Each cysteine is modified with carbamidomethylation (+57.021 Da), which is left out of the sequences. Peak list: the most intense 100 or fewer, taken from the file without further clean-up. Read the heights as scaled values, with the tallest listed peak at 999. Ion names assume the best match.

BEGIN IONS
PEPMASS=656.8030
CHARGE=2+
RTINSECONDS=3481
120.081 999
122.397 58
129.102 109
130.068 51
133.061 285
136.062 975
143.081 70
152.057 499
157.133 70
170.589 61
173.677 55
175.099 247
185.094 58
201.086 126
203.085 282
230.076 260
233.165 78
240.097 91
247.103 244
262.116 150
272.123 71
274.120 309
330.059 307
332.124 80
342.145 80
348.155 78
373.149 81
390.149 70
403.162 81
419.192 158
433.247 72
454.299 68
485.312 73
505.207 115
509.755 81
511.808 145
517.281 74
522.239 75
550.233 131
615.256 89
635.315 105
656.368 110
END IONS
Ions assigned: 133.06 = y1; 247.10 = y2; 522.24 = y4; 203.09 = b2; 274.12 = b3; 403.16 = b4; 550.23 = b5; 230.08 = y2-NH3; 505.21 = y4-NH3; 272.12 = AAE internal; 348.16 = AEF internal; 419.19 = AAEF internal; 120.08 = Imm-F
Candidate peptides: {"MAAEFIQQFNN": 0.99}
Chemical formula: C58H85N15O18S
Theoretical neutral mass: 1311.5918 Da
Matched intensity: 43%
Bond coverage: 7 of 10
Species: Homo sapiens
Precursor neutral mass: 1311.591 Da
Termini: one end was not made by the enzyme
Residues whose order the peaks leave open: M1-A2, I6-Q7, Q8-F9

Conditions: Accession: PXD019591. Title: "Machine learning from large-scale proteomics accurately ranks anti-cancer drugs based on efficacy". Origin (species): Homo sapiens. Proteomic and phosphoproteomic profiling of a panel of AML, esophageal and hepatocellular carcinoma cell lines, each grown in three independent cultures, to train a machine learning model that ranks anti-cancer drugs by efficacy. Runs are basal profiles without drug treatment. Conditions of this sample: material: cancer cell line. Digestion of the proteins employed trypsin. Instrument used: Q Exactive Plus.